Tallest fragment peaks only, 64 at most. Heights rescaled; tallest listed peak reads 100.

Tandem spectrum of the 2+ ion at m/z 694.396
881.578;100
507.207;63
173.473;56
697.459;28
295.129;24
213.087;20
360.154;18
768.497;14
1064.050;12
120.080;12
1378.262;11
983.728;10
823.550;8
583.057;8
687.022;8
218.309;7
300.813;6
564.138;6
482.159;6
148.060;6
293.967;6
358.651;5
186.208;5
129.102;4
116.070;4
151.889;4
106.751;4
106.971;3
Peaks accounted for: [(148.060, "y1 +E"), (295.129, "y2 +F"), (507.207, "y4 +PD"), (697.459, "b6"), (768.497, "b7 +A"), (881.578, "b8 +I"), (213.087, "int PD"), (360.154, "int PDF"), (120.080, "imm F")]
Possible peptides:
  KKLDLVAIPDFE 90%
PTMs: none
Monoisotopic mass: 1386.7759 Da
Source protein: Leucyl-cystinyl aminopeptidase (LNPEP, Q9UIQ6)
Location: 415-426
Species: Homo sapiens
Residues the ladder does not order: K1-V6, P9-D10

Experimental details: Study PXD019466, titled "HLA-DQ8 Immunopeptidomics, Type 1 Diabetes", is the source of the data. The origin of the sample is Homo sapiens. Peptides presented by HLA-DQ8 were immunopurified from one EBV-transformed B lymphoblastoid cell line to identify linear, spliced and modified peptides. The design is a single sample split into HPLC fractions, with no comparison between conditions. The sample: material: B lymphoblastoid cells (EBV-transformed), HLA-DQ8 immunopurified peptides; extract: anti-HLA-DQ immunoaffinity, acid elution. Which protease was used? None; the peptides were measured undigested. The experiment used Orbitrap Fusion as its mass spectrometer.